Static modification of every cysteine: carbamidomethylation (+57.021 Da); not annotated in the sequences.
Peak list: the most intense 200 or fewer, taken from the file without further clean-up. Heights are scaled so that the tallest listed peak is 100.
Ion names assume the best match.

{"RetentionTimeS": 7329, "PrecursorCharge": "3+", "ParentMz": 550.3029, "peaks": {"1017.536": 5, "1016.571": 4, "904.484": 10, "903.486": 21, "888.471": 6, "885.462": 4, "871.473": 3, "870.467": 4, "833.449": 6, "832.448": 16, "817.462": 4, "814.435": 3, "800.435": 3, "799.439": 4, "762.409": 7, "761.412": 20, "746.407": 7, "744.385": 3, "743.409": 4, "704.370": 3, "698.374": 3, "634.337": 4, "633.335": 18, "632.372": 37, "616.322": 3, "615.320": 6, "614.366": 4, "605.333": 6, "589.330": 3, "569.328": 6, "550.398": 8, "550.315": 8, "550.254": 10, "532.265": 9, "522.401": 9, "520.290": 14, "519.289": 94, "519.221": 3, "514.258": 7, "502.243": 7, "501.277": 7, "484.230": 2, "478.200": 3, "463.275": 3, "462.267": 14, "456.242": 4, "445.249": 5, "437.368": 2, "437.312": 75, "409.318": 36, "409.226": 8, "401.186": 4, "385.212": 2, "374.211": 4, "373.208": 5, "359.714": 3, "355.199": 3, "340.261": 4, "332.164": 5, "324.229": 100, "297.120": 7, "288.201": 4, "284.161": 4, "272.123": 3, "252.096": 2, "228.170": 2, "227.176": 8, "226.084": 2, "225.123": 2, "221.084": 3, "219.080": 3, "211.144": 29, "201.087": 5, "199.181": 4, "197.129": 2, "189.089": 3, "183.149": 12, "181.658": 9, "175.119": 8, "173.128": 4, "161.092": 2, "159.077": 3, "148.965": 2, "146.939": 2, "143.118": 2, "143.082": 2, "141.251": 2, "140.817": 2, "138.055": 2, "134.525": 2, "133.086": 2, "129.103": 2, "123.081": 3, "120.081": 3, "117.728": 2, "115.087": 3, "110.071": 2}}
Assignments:
175.119,y1
288.201,y2
462.267,y4
519.289,y5
632.372,y6
761.412,y7
832.448,y8
903.486,y9
1016.571,y10
189.089,b2
373.208,b4
633.335,b6
746.407,b7
817.462,b8
888.471,b9
1017.536,b10
445.249,y4-NH3
501.277,y5-H2O
614.366,y6-H2O
743.409,y7-H2O
744.385,y7-NH3
814.435,y8-H2O
885.462,y9-H2O
284.161,b3-H2O
355.199,b4-H2O
456.242,b5-CH4SO
502.243,b5-H2O
569.328,b6-CH4SO
615.320,b6-H2O
799.439,b8-H2O
870.467,b9-H2O
161.092,a2
605.333,a6
115.087,int AA-CO
143.082,int AA
199.181,int II-CO
201.087,int AE
219.080,int AM[Oxidation]
227.176,int II
272.123,int AAE
332.164,int LAM[Oxidation]
374.211,int M[Oxidation]II
520.290,y5 iso1
616.322,b6-H2O iso1
634.337,b6 iso1
762.409,y7 iso1
800.435,b8-H2O iso1
833.449,y8 iso1
871.473,b9-H2O iso1
904.484,y9 iso1
Candidate peptides:
1. TSLAM[Oxidation]IIAAELGSSLR	99%
Modifications: oxidation on M5 | Theoretical neutral mass: 1647.8866 Da | Mass error: +0.2 ppm | Bonds covered: 11 of 15 | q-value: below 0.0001 | Residues the ladder does not order: T1-S2, L3-A4, M5-I6

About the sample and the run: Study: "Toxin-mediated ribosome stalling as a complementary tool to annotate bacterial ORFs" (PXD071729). This one is from Mycobacterium tuberculosis H37Rv. The proteins had been digested by trypsin. Spectrometer: Orbitrap Eclipse.